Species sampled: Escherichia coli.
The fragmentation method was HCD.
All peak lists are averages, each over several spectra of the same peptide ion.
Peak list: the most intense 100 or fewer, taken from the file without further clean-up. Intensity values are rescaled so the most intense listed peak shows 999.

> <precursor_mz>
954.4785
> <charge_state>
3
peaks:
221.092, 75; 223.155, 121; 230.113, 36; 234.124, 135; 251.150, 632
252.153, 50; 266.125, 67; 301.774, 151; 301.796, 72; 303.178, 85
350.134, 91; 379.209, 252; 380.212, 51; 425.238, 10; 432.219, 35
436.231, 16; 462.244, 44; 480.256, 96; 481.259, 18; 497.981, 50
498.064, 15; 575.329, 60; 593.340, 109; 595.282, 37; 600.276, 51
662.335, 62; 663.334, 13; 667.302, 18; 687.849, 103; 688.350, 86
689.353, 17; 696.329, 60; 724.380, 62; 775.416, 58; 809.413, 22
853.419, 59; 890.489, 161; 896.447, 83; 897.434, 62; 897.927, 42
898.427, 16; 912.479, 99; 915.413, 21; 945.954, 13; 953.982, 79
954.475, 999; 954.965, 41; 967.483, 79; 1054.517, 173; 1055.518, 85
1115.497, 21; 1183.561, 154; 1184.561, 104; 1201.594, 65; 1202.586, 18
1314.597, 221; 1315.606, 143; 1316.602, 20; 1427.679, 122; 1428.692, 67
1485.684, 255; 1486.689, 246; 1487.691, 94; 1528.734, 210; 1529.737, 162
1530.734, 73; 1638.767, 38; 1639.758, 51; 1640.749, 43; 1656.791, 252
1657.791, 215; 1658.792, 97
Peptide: [Carboxymethyl]-GEVDRAIRIHQTLMESASLTYEQR (prob. 99%)
Theoretical neutral mass: 2860.4138 Da | Source protein: Lipopolysaccharide assembly protein B (lapB, P0AB58) | Protein positions: 83-106
Fragment ions:
303.178  y2+ +QR
432.219  y3+ +E
595.282  y4+ +Y
696.329  y5+ +T
809.413  y6+ +L
896.447  y7+ +S
967.483  y8+ +A
1054.517  y9+ +S
1183.561  y10+ +E
1314.597  y11+ +M
1427.679  y12+ +L
1528.734  y13+ +T
1656.791  y14+ +Q
897.434  y15++ +H
1638.767  y14-H2O+
1639.758  y14-NH3+
954.475  p+++
379.209  IHQ internal
480.256  IHQT internal
380.212  IHQ internal M+1
481.259  IHQT internal M+1
897.927  y15++ M+1
898.427  y15++ M+2
1055.518  y9+ M+1
1184.561  y10+ M+1
1315.606  y11+ M+1
1316.602  y11+ M+2
1428.692  y12+ M+1
1529.737  y13+ M+1
1530.734  y13+ M+2
1640.749  y14-NH3+ M+1
1657.791  y14+ M+1
1658.792  y14+ M+2